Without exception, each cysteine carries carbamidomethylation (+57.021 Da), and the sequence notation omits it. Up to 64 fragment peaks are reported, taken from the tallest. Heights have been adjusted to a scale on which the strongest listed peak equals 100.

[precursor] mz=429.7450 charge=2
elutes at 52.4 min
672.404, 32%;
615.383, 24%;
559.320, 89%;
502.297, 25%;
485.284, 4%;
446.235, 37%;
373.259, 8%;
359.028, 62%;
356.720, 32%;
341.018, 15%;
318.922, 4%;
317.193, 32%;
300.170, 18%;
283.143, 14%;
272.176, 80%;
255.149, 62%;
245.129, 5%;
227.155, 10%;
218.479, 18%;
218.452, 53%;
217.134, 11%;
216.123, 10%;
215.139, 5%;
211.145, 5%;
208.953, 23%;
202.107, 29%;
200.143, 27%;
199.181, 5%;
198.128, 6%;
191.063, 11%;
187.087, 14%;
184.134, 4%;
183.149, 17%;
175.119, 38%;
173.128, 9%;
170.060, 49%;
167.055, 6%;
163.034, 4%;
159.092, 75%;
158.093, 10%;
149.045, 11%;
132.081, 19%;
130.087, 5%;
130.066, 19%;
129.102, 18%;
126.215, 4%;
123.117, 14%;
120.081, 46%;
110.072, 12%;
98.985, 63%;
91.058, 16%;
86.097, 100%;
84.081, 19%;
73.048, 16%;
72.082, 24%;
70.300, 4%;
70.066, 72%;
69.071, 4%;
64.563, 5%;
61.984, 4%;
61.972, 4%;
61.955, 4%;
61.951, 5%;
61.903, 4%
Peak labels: y_1 +R = 175.119, y_3 +AA = 317.193, y_4 +E = 446.235, y_5 +L = 559.320, y_6 +L = 672.404, b_2 +WL = 300.170, y_1-17 = 158.093, a_2 = 272.176, immonium L/I = 86.097, immonium W = 159.092
Peptide call: WLLEAAR
Est. probability: 0.99
Mods: none
Chemical formula: C40H63N11O10
Bonds covered: 5 of 6
Order not fixed by the main ion series: none

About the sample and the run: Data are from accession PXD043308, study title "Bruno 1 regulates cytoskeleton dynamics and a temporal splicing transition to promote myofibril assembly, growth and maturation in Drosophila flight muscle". The origin of the sample is Drosophila melanogaster. Sample details: material: flight muscle. The peptides result from digestion with trypsin. Run on Q Exactive HF, fragmented with HCD.